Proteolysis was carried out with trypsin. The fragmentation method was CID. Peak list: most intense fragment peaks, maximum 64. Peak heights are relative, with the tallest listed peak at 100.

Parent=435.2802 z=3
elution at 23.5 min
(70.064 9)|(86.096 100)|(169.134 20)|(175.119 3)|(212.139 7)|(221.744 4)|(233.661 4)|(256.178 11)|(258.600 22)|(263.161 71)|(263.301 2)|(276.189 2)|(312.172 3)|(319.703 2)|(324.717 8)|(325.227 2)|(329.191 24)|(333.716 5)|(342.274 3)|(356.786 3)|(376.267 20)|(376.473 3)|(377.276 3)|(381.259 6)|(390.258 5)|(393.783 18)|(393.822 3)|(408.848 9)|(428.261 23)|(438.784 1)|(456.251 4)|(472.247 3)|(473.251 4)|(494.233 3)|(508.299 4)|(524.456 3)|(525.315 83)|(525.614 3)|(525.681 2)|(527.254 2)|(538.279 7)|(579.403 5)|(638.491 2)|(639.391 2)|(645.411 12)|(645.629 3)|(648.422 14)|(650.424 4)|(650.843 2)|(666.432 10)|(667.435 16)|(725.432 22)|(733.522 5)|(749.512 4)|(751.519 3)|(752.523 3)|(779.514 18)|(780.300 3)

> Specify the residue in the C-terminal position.
R, arginine.

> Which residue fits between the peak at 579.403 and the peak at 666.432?
The interval measures 87.029 and matches serine (S), residue mass 87.032.

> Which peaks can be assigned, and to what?
175.119 → y1 +R
329.191 → y3 +GP
428.261 → y4 +V
525.315 → y5 +P
263.161 → y5²⁺
319.703 → y6²⁺ +L
725.432 → y7 +S
256.178 → b2 +VR
233.661 → b4²⁺ +LP
579.403 → b5 +L
666.432 → b6 +S
333.716 → b6²⁺
779.514 → b7 +L
390.258 → b7²⁺
438.784 → b8²⁺ +P
312.172 → y3-NH3
648.422 → b6-H2O
324.717 → b6-H2O²⁺
381.259 → b7-H2O²⁺
751.519 → a7
70.064 → imm(P)
86.096 → imm(L/I)

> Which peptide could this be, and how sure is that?
VRLPLSLPVGPR
Confidence: 99%

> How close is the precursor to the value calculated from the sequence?
Referenced to the computed m/z of 435.2785, the error is +4.0 ppm.